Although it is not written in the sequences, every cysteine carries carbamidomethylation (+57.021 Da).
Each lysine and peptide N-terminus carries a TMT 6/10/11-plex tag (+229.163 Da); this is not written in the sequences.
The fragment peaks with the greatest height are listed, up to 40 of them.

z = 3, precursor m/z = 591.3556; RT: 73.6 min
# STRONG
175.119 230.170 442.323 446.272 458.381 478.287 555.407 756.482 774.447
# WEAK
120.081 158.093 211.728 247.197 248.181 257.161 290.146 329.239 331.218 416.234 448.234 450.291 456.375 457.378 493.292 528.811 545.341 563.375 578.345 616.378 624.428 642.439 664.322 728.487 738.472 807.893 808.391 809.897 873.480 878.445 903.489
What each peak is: 175.119 [y1 +R]; 446.272 [y4 +TAV]; 545.341 [y5 +V]; 616.378 [y6 +A]; 774.447 [y8 +GT]; 903.489 [y9 +E]; 329.239 [b1 +V]; 442.323 [b2 +L]; 555.407 [b3 +L]; 642.439 [b4 +S]; 756.482 [b5 +N]; 158.093 [y1-17]; 257.161 [y2-17]; 624.428 [b4-18]; 738.472 [b5-18]; 728.487 [a5]; 230.170 [intact tag]
Suggested sequence: VLLSNLEGTAVTAVR
Estimated probability: 0.99
PTMs: only the fixed ones; Chemical formula: C75[13C]4H139N20[15N]O24; Bonds covered: 11 of 14; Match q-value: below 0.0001; From protein: DNA-directed RNA polymerase subunit alpha (rpoA, Q31L30); Protein positions: 42-56; Precursor neutral mass: 1771.045 Da; Residues the ladder does not order: G8-T9, T12-V14

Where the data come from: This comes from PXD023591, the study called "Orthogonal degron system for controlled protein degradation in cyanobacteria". Derived from Synechococcus elongatus PCC 7942 = FACHB-805. Sample conditions: strain: PCC 7942; method: TMT labelling, nanoLC-MS/MS Q Exactive HF-X, HCD DDA; mixed conditions: uninduced, 2 h induced, 4 h induced degron system (3 replicates each). Enzyme: trypsin.